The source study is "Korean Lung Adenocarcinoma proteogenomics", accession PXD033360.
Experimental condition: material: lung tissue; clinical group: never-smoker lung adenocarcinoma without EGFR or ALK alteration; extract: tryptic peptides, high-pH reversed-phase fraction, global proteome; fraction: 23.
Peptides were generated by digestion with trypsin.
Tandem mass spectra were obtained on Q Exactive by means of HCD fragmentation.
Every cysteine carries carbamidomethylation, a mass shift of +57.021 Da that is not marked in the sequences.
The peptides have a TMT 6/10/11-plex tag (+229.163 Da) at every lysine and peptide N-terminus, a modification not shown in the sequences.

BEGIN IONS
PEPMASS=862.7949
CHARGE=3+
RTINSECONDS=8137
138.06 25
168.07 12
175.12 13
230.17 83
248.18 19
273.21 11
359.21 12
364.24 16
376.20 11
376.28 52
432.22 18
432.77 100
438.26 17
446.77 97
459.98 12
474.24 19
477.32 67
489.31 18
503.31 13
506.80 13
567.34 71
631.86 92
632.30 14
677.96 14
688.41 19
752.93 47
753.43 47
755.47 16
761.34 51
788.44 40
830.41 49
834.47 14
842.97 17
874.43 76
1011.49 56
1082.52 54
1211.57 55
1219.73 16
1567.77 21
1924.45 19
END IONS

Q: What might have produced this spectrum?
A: RLQQHIQELEAHLEAEEGAR
Confidence: 0.99

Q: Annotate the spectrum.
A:
446.77	b5^2+
631.86	b8^2+
230.17	tag ion
874.43	y8
567.34	b7^2+
1011.49	y9
1211.57	y11
1082.52	y10
761.34	y7
753.43	b10^2+ 13C
752.93	b10^2+
788.44	b11^2+
688.41	b9^2+
432.22	y4
438.26	b5-NH3^2+
755.47	b4
632.30	y6
503.31	b6^2+
175.12	y1

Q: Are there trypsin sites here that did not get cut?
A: Yes, 1: after R1.

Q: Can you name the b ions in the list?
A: b4, b5, b6, b7, b8, b9, b10 and b11.

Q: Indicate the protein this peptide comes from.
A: Myosin-14 (MYH14, Q7Z406), residues 964 to 983.